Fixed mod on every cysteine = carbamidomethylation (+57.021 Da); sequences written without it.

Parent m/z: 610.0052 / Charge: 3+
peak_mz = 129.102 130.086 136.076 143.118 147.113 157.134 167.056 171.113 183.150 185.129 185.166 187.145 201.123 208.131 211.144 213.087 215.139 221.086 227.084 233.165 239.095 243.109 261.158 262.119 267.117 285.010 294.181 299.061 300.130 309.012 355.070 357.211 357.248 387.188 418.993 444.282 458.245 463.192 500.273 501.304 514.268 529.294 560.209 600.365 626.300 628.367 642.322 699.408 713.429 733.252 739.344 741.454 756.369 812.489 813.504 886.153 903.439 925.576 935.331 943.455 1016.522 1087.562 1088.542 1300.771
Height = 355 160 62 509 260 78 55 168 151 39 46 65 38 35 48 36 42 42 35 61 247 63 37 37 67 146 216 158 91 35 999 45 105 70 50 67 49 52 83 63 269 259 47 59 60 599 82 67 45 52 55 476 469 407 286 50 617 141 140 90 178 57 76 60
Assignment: KIDTAVLALFNQGYFK
Certainty: 99%
Could also be: none found
Mods: none
Intensity explained: 66%
Bond coverage: 11 of 15
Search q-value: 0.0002
From protein: Outer membrane protein assembly factor BamA (bamA, O25369)
Species: Helicobacter pylori
Neutral mass: 1826.994 Da
Order taken from the database: K1-D3, T4-A5, G13-Y14
Peak labels:
147.113  y1+
294.181  y2+
514.268  y4+
642.322  y5+
756.369  y6+
903.439  y7+
1016.522  y8+
1087.562  y9+
357.211  b3+
529.294  b5+
628.367  b6+
741.454  b7+
812.489  b8+
925.576  b9+
129.102  y1-H2O+
130.086  y1-NH3+
739.344  y6-NH3+
501.304  a5+
600.365  a6+
143.118  internal AV-CO
157.134  internal LA-CO
171.113  internal AV
185.129  internal LA
233.165  internal LF-CO
243.109  internal NQ
261.158  internal LF
262.119  internal FN
300.130  internal NQG
387.188  internal DTAV
463.192  internal NQGY
136.076  immonium Y
813.504  b8+ iso1

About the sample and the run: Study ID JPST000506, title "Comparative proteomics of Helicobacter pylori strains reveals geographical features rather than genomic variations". The sample: organism: Helicobacter pylori. Digestion was done with trypsin.